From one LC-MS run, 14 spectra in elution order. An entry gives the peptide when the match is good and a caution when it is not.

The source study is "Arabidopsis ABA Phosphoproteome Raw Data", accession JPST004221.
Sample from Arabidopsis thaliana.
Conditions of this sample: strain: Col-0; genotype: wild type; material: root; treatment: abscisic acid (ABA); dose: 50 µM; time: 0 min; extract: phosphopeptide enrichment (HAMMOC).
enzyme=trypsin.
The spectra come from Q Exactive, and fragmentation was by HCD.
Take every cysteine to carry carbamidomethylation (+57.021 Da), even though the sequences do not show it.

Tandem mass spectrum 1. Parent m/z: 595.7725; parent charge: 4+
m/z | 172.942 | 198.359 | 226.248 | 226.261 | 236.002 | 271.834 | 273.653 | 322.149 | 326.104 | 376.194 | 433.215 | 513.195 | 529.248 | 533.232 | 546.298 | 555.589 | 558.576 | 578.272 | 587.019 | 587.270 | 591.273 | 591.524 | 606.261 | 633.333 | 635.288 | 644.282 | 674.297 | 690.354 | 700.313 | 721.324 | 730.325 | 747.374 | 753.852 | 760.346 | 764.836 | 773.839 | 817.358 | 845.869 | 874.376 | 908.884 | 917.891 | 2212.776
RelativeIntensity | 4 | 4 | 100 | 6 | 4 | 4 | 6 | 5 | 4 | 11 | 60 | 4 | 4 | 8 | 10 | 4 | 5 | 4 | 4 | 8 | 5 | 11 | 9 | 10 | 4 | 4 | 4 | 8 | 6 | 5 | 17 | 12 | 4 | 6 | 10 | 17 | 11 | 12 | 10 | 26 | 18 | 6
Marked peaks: -
What it could be: unknown

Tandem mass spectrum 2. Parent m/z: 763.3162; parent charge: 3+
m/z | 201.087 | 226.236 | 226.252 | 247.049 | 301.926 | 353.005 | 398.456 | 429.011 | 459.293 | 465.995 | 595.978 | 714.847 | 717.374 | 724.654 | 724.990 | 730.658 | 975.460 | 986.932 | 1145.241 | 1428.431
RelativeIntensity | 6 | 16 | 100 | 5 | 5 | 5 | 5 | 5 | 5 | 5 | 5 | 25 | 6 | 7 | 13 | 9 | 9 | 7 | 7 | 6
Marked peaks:
- 459.29: y4
- 717.37: y6 +EE
- 975.46: y8 +EE
- 201.09: b2 +AE
- 730.66: p-H3PO4³⁺
What it could be:
1. AETT(+79.97)EKEEEGEEEEESKPK, doubtful, 30%
2. AET(+79.97)TEKEEEGEEEEESKPK, doubtful, 30%
3. something else, tentative, 40%

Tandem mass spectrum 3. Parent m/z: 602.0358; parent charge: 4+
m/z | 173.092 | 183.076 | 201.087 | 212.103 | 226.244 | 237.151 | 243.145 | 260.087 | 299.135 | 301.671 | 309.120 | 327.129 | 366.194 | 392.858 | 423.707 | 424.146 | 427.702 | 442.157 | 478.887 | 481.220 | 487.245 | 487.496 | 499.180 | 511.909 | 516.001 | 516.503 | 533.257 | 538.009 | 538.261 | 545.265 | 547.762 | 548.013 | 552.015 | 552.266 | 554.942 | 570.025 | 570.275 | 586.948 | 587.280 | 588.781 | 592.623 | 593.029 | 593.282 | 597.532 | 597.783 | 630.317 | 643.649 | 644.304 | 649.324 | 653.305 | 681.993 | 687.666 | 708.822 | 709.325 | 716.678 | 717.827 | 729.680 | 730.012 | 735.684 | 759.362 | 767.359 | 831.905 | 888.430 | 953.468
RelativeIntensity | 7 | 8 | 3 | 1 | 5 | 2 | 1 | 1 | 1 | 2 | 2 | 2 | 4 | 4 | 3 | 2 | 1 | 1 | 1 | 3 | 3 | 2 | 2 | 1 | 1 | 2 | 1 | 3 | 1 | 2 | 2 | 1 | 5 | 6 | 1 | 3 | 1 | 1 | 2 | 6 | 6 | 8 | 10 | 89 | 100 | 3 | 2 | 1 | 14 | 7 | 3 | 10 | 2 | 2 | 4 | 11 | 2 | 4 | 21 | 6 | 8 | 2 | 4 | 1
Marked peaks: -
What it could be: unassigned

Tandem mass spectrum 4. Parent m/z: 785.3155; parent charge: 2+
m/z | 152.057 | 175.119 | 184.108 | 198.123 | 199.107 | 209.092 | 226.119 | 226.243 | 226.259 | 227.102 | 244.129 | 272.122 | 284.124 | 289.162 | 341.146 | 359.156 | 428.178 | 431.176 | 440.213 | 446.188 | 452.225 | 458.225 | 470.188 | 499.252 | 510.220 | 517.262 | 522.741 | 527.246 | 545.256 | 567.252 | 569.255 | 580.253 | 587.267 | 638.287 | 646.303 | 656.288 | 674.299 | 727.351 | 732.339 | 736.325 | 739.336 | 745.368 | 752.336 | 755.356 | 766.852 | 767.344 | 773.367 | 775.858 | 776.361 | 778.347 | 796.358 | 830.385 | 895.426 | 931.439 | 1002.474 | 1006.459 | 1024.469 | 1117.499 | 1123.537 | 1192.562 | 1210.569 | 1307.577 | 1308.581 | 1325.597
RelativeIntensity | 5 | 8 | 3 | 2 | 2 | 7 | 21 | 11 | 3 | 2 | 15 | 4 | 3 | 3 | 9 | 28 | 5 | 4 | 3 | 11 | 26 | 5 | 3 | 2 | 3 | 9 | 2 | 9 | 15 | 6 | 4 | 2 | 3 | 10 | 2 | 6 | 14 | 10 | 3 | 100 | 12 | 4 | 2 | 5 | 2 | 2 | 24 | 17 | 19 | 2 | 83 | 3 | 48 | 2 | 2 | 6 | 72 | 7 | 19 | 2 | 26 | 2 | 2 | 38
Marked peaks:
- 175.12: y1 +R
- 522.74: y7²⁺
- 580.25: y8²⁺ +D
- 244.13: b3 +GSV
- 226.12: b3-H2O
- 428.18: b5-H3PO4
- 736.33: p-H3PO4²⁺
What it could be:
1. GSVS(+79.97)DREEEYYR, tentative, 60%
2. something else, tentative, 40%
Looks chimeric with: DKDSVEVGTADYNR [z=2] - y2 289.16, b3 359.16, b4 446.19, y3 452.23, b5 545.26, y4 567.25, y5 638.29, b6 674.30, y6 739.34, b7 773.37, y7 796.36, b8 830.39, y8 895.43, b9 931.44, b10 1002.47, y9 1024.47, b11 1117.50, y10 1123.54, y11 1210.57, y12 1325.60

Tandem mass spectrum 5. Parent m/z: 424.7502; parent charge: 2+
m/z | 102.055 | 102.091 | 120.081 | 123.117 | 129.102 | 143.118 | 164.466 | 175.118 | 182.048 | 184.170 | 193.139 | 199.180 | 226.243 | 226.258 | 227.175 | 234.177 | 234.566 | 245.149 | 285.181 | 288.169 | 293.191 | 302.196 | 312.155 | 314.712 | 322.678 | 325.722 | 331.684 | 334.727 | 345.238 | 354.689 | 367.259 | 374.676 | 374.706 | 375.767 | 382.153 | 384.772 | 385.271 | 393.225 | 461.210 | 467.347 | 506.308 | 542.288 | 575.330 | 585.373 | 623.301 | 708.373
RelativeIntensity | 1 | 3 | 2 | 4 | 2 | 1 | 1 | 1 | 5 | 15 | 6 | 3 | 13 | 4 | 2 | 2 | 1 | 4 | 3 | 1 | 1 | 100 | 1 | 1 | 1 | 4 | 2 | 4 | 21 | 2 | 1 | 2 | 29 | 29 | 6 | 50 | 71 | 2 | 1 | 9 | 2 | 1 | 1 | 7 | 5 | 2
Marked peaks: -
What it could be: no reliable match

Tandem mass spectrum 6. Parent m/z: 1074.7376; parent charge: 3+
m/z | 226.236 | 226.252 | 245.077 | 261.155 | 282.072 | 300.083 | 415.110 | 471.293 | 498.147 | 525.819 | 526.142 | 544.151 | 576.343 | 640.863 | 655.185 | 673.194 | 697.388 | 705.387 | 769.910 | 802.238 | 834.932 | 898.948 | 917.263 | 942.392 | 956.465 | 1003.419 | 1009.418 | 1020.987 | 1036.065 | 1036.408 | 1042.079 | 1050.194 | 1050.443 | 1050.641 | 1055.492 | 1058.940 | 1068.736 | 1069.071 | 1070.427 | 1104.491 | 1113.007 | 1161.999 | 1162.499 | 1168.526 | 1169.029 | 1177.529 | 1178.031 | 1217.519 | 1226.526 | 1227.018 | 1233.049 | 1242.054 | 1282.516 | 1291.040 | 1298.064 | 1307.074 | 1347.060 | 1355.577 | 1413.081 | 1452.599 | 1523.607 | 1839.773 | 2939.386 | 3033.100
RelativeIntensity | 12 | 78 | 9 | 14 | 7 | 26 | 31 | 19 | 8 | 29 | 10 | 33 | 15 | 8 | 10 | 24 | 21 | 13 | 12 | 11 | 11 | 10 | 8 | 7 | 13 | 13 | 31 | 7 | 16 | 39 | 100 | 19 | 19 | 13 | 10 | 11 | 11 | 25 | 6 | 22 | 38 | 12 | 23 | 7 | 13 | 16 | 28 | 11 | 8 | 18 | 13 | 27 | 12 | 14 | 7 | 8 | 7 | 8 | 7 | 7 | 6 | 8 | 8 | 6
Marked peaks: -
What it could be: not identified

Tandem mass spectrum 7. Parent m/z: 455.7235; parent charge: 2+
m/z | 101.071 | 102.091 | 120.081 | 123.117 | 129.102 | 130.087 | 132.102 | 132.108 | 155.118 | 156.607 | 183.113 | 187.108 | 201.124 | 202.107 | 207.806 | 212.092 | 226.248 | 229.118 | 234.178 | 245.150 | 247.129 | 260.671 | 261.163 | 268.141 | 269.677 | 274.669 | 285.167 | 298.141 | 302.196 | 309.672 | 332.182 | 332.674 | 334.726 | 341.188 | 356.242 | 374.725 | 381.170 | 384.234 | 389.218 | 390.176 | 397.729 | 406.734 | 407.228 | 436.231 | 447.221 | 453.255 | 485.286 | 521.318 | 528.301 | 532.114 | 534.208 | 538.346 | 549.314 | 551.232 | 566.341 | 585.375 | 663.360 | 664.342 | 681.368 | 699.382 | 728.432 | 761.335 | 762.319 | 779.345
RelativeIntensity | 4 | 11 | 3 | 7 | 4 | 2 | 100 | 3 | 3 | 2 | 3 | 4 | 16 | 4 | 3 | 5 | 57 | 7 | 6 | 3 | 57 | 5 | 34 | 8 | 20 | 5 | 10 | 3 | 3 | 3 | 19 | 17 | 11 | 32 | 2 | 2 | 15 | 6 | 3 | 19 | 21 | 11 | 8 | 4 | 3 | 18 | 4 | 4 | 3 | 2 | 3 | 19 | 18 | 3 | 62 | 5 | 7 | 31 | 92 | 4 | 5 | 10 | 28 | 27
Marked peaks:
- 132.10: y1 +L
- 247.13: y2 +D
- 285.17: b2 +QR
- 384.23: b3 +V
- 551.23: b4 +S(+79.97)
- 779.35: b6 +ID
- 390.18: b6²⁺
- 229.12: y2-H2O
- 528.30: y5-H3PO4
- 268.14: b2-NH3
- 453.26: b4-H3PO4
- 534.21: b4-NH3
- 566.34: b5-H3PO4
- 681.37: b6-H3PO4
- 761.34: b6-H2O
- 762.32: b6-NH3
- 341.19: b6-H3PO4²⁺
- 381.17: b6-H2O²⁺
- 101.07: a1
- 356.24: a3
- 406.73: p-H3PO4²⁺
What it could be:
1. QRVS(+79.97)IDL, fairly confident, 85%
2. something else, doubtful, 15%
Explained intensity: 57%
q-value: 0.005
Stretches of unproven order: Q1-R2

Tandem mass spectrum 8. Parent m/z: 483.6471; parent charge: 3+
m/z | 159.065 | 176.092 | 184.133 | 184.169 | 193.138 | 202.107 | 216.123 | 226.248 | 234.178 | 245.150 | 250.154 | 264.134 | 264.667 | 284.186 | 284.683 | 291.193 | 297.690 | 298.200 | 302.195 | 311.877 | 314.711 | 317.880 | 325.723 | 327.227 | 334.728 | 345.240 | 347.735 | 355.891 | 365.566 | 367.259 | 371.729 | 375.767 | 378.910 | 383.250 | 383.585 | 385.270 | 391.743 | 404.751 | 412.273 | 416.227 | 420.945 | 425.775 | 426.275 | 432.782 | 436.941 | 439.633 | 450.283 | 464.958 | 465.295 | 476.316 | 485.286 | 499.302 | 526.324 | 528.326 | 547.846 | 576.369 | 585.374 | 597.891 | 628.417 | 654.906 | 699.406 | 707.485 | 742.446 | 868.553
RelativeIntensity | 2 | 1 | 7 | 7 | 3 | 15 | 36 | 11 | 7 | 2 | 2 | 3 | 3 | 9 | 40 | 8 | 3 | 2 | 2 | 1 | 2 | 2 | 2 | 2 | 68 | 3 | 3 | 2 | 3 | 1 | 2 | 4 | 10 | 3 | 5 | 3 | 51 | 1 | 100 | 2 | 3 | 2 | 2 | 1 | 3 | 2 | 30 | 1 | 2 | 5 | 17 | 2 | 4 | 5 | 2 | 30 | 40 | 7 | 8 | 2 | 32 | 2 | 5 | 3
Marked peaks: -
What it could be: not identified

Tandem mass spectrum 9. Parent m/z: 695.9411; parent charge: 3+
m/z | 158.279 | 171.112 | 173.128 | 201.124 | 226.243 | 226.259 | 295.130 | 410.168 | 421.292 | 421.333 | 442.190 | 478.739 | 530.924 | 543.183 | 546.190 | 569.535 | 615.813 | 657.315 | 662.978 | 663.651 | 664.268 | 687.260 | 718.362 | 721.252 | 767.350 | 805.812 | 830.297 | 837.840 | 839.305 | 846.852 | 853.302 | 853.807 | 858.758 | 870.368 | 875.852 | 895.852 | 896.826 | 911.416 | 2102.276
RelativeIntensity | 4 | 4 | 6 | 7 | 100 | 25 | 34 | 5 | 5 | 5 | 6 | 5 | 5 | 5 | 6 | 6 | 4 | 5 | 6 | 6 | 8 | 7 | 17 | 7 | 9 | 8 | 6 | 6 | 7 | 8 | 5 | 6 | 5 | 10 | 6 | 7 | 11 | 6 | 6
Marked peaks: -
What it could be: none found

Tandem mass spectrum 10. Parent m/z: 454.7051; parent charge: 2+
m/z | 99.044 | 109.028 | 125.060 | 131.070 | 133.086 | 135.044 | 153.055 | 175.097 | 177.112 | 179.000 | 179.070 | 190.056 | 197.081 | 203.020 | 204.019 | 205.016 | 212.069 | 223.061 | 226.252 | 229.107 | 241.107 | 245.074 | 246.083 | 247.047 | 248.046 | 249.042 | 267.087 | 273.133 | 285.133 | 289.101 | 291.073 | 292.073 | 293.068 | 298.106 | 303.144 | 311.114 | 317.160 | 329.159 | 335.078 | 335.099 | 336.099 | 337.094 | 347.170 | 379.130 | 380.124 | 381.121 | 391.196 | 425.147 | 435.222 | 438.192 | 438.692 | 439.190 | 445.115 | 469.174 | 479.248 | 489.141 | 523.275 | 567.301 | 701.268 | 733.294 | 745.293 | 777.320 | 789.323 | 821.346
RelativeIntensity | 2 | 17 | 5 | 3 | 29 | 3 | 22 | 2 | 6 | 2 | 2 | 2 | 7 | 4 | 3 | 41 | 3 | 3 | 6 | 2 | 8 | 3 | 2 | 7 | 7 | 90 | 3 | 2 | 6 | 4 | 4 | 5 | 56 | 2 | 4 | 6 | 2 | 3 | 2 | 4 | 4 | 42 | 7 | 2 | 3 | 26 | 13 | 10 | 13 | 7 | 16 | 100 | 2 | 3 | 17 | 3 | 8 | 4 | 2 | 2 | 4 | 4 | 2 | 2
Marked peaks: -
What it could be: none found

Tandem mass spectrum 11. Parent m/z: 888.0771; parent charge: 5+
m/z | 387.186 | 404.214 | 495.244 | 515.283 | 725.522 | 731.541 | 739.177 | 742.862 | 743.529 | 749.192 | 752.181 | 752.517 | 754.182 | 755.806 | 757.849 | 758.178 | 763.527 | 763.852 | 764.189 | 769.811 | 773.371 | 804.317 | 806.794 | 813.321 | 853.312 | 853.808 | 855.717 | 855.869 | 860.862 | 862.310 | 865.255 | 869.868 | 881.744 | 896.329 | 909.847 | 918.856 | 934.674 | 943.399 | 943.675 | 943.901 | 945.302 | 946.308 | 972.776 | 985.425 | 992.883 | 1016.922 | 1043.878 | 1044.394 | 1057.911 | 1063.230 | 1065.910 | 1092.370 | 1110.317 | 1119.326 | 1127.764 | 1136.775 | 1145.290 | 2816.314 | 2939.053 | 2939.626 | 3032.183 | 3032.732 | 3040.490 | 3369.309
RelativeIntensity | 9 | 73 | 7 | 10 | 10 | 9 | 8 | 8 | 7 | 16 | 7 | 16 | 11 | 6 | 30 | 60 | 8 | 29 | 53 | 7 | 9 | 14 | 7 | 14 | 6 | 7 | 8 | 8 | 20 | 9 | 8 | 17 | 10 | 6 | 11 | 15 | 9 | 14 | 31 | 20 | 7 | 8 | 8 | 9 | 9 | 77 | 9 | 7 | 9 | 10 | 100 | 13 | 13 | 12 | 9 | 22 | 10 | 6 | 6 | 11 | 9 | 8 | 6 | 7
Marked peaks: -
What it could be: unknown

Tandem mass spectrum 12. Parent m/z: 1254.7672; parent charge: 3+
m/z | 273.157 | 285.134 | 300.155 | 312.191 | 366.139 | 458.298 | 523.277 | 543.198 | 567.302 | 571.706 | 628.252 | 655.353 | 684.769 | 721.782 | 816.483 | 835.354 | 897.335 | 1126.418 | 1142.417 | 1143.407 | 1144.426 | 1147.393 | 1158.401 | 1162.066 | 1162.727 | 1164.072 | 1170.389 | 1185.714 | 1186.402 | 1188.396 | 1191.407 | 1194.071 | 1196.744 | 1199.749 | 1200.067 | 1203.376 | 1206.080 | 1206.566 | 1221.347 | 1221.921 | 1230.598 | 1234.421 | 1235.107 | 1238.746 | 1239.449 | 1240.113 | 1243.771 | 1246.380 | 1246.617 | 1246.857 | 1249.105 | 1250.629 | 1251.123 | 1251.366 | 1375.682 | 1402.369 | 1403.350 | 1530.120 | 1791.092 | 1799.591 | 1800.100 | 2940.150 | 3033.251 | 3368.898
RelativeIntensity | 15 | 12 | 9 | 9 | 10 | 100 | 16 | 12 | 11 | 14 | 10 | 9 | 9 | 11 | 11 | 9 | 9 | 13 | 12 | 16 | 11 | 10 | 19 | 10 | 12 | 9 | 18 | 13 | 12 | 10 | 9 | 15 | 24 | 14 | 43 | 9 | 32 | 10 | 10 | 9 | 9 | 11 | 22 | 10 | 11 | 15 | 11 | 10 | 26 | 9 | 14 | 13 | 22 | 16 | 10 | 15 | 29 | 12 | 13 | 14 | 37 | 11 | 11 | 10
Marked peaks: -
What it could be: no reliable match

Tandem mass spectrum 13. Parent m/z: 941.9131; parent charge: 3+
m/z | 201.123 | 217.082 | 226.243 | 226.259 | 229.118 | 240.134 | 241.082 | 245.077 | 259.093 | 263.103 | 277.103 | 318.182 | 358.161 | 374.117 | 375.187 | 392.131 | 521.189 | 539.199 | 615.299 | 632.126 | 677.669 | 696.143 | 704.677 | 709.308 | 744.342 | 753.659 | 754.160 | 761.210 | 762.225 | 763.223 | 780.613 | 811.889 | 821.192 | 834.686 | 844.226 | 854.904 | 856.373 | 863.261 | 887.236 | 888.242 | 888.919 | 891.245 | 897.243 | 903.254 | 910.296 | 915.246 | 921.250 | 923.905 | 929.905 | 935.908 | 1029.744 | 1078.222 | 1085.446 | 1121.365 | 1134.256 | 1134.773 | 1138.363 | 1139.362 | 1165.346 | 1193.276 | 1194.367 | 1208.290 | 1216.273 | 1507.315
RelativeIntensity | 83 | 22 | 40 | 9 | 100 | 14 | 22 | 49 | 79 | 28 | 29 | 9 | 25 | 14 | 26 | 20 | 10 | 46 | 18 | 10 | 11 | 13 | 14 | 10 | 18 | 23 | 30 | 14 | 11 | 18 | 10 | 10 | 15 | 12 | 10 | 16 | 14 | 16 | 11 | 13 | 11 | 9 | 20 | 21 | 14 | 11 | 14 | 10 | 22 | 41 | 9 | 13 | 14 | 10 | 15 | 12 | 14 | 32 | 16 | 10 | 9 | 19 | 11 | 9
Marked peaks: -
What it could be: unassigned

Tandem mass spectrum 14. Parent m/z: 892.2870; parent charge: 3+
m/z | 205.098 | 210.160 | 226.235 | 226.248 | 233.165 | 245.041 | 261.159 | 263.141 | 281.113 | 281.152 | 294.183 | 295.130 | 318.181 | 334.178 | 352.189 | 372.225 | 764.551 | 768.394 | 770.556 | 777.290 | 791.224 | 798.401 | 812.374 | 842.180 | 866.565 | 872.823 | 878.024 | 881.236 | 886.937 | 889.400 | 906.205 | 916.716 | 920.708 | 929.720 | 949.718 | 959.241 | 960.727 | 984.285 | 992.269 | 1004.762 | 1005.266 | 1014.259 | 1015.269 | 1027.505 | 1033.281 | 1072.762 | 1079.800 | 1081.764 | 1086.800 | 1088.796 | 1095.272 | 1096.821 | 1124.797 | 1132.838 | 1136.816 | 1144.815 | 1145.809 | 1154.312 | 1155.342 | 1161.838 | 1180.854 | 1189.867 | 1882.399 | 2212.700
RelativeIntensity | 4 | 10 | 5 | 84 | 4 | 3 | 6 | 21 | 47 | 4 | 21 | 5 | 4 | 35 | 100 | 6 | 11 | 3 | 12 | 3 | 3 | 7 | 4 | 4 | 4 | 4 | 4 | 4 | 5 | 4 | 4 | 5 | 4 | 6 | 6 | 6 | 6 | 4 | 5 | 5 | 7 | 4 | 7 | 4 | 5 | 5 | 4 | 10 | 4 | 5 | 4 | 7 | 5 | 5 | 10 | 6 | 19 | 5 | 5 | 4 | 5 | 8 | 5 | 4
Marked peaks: -
What it could be: unknown